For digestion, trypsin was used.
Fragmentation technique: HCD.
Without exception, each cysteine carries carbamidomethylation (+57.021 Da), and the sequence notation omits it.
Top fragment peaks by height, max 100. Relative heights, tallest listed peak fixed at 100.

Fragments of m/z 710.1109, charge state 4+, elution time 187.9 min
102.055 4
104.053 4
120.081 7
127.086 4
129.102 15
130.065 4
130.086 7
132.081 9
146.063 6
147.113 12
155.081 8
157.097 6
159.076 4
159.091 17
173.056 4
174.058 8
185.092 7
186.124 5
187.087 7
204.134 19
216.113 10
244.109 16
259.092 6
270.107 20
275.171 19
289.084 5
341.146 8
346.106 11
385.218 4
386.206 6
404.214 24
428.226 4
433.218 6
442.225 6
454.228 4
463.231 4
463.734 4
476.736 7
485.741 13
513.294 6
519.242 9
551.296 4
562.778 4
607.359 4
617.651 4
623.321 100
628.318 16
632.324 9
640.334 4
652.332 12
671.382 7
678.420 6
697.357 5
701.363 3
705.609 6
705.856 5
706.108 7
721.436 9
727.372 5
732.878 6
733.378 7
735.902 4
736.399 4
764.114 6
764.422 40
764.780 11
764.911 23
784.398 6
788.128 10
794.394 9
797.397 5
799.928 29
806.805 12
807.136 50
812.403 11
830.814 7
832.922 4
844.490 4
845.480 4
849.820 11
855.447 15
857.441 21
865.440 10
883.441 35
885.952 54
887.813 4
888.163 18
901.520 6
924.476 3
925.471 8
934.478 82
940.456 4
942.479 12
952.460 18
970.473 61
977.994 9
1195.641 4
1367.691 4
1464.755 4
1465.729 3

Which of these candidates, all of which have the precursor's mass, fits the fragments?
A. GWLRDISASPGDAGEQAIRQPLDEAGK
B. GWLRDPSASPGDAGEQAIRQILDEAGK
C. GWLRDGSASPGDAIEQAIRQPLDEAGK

Answer B: GWLRDPSASPGDAGEQAIRQILDEAGK. Count the b and y ions that match: 11 for A, 25 for B and 11 for C.

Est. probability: 0.99
Peaks accounted for:
102.055  imm. E
127.086  int(PG-CO)
129.102  y1-H2O
130.086  y1-NH3
147.113  y1
155.081  int(PG)
157.097  int(PS-CO)
159.076  int(SA)
159.091  imm. W
173.056  int(GD)
185.092  int(PS)
186.124  y2-H2O
204.134  y2
216.113  a2
244.109  b2
270.107  int(PGD)
275.171  y3
341.146  int(PGDA)
385.218  int(LRD)
386.206  y4-H2O
404.214  y4
433.218  b8-H2O++
442.225  b8++
476.736  b9-H2O++
485.741  b9++
513.294  b4
519.242  y5
562.778  b11++
623.321  y18+++
628.318  b5
632.324  y6
652.332  y19+++
671.382  y12++
705.609  precursor-H2O++++
705.856  precursor-NH3++++
706.108  precursor-NH3++++ isotope
735.902  y13++
736.399  y13++ isotope
794.394  b7-H2O
799.928  y15++
812.403  b7
855.447  a8
857.441  y16++
865.440  y25+++
883.441  b8
885.952  y17++
925.471  y18-H2O++
934.478  y18++
942.479  a9
952.460  b9-H2O
970.473  b9
977.994  y19++